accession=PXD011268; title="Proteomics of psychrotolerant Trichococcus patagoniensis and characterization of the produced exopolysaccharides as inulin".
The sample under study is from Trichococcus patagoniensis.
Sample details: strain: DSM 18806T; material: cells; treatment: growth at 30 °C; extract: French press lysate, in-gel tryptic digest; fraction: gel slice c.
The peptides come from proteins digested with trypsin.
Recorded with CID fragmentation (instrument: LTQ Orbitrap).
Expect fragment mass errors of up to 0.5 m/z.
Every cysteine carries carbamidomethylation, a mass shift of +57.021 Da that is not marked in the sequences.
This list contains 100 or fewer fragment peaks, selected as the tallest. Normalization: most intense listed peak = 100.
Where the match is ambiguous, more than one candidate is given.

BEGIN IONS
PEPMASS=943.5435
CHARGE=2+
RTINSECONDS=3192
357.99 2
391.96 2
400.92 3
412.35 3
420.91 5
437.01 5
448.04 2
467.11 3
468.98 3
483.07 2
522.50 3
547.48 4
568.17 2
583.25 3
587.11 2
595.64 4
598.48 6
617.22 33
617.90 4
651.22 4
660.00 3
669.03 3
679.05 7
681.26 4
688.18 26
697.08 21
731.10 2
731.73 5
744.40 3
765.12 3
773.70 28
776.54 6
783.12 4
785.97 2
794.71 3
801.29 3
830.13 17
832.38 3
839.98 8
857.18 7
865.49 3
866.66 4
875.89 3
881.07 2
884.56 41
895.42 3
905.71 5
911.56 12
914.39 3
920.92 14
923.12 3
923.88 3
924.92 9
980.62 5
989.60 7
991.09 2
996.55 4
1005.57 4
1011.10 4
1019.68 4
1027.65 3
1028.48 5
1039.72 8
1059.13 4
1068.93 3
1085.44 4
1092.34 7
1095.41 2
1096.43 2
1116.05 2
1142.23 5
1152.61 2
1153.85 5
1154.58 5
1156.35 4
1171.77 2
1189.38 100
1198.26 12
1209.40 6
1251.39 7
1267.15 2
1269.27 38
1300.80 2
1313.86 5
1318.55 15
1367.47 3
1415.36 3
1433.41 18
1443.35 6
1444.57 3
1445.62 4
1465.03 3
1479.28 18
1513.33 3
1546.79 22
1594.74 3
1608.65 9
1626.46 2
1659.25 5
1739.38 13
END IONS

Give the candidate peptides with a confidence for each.
LLLLDEPSM(ox)GLAPIFIK
Est. probability: 99%

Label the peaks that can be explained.
568.17 = b5, 617.22 = y5, 679.05 = b6-H2O, 688.18 = y6, 697.08 = b6, 773.70 = y14++, 801.29 = y7, 830.13 = y15++, 1085.44 = b10, 1092.34 = y10, 1189.38 = y11, 1198.26 = b11, 1251.39 = b12-H2O, 1269.27 = b12, 1318.55 = y12, 1433.41 = y13, 1546.79 = y14, 1608.65 = b15-H2O

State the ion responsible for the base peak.
m/z 1189.38 corresponds to y11, i.e. the last 11 residues (PSMGLAPIFIK), charge 1+.

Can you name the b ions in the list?
b5, b6, b10, b11 and b12.

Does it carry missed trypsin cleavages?
Count: 0.

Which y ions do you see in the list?
y5, y6, y7, y10, y11, y12, y13, y14 and y15.